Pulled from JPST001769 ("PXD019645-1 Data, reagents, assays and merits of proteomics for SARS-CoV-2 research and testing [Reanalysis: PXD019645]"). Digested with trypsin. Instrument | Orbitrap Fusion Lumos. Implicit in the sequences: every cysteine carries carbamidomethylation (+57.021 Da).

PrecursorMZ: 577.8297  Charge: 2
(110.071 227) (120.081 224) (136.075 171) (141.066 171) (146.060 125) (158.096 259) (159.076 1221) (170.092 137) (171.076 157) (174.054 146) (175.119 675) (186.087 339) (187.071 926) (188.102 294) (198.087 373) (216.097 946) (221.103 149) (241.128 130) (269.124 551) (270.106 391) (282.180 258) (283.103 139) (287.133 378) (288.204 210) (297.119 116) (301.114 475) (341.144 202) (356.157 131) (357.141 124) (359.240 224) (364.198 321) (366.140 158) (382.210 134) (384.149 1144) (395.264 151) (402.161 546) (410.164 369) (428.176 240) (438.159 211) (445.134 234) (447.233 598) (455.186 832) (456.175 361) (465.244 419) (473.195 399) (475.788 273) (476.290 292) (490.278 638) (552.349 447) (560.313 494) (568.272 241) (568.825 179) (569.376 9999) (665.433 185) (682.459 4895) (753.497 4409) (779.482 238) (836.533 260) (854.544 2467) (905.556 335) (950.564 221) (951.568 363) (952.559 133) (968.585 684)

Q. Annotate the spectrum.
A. 175.119 -> y1+ | 288.204 -> y2+ | 359.240 -> y3+ | 569.376 -> y5+ | 682.459 -> y6+ | 753.497 -> y7+ | 854.544 -> y8+ | 968.585 -> y9+ | 187.071 -> b2+ | 301.114 -> b3+ | 402.161 -> b4+ | 473.195 -> b5+ | 552.349 -> y5-NH3+ | 665.433 -> y6-NH3+ | 836.533 -> y8-H2O+ | 951.568 -> y9-NH3+ | 475.788 -> y9-H2O++ | 283.103 -> b3-H2O+ | 384.149 -> b4-H2O+ | 455.186 -> b5-H2O+ | 456.175 -> b5-NH3+ | 568.272 -> b6-H2O+ | 159.076 -> a2+ | 568.825 -> precursor-H2O++ | 186.087 -> int AN | 188.102 -> int NT-CO | 198.087 -> int NT-H2O | 216.097 -> int NT | 269.124 -> int ANT-H2O | 282.180 -> int ALP | 287.133 -> int ANT | 395.264 -> int ALPL | 476.290 -> y9-H2O++ isotope

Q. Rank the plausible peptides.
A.
1. DANTALPLALR (0.99)